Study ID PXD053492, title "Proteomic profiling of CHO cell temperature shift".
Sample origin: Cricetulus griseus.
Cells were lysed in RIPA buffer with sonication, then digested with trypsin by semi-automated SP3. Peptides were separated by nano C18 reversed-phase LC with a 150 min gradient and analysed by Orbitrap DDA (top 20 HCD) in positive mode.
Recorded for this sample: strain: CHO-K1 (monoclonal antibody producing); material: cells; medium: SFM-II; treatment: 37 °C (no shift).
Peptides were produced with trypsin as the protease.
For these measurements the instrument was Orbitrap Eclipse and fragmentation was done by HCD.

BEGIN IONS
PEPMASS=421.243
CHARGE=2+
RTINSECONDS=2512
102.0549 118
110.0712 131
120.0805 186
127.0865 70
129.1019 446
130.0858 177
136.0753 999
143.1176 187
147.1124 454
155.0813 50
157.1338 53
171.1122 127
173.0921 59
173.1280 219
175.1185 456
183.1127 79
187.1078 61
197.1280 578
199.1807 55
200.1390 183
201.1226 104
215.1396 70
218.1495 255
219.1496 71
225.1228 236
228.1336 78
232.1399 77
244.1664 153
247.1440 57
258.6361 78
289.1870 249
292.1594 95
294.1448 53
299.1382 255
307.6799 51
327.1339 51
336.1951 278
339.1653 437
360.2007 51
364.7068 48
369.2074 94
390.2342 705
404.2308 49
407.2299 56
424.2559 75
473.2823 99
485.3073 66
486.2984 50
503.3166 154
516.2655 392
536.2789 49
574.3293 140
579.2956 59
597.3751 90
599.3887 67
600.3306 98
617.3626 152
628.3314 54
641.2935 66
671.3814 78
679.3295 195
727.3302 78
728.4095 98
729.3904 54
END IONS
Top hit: LGPTLQGR
Certainty: 90%
PTMs: none | Share of listed intensity explained: 16% | Bonds covered: 7 of 7 | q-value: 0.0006 | Source protein: Glycogen debranching enzyme (Agl, A0A9J7F591) | Position in protein: 35-42 | Precursor neutral mass: 840.471 Da
Assigned peaks: 143.12 a2, 171.11 b2, 175.12 y1, 232.14 y2, 336.20 y6^2+, 360.20 y3, 364.71 y7^2+, 473.28 y4, 574.33 y5, 671.38 y6, 728.41 y7